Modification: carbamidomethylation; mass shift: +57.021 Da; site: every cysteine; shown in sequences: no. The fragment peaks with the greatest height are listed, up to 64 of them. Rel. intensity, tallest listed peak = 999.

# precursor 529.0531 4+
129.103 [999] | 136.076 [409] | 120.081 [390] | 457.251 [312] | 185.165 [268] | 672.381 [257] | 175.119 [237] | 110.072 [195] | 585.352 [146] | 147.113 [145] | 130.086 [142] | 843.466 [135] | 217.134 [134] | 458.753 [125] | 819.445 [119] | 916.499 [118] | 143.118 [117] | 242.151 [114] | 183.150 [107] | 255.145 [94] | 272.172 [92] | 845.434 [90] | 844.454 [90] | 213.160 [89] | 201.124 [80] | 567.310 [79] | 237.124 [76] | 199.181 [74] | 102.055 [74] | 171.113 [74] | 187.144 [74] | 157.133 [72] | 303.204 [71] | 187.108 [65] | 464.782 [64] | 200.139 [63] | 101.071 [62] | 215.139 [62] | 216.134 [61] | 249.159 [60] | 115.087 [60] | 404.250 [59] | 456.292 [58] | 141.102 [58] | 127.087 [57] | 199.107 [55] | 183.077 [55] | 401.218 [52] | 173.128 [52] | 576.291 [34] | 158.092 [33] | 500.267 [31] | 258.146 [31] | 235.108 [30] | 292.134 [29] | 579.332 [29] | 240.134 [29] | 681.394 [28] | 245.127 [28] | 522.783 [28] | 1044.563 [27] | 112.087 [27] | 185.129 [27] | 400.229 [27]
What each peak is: imm Q (101.071) | a1 (102.055) | imm R-NH3 (112.087) | imm F (120.081) | y1-NH3 (158.092) | y1 (175.119) | b2-H2O (183.077) | int IGA (242.151) | y2-NH3 (255.145) | y2 (272.172) | y3 (400.229) | y7-H2O 2+ (401.218) | y4 (457.251) | y8 2+ (458.753) | y10 2+ (522.783) | y11 2+ (579.332) | y5 (585.352) | y6 (672.381) | y7 (819.445) | b8 (843.466) | y8 (916.499) | y10 (1044.563)
Putative IDs: {"[+42.0106]-SAKSRTIGIIGAPFSKGQPR": 0.99}
Modifications: acetylation on the N-terminus
Monoisotopic mass: 2112.1804 Da
Precursor error: +1.4 ppm
Share of listed intensity explained: 37%
Cleavages seen: 11 of 19
Organism: Homo sapiens

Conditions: The sample derives from Homo sapiens. Conditions of this sample: material: primary fibroblasts; treatment: untreated control; extract: nuclear protein fraction; method: LC-MS/MS Q Exactive, data-dependent, label-free. For digestion, trypsin was used. Fragmentation was done with HCD.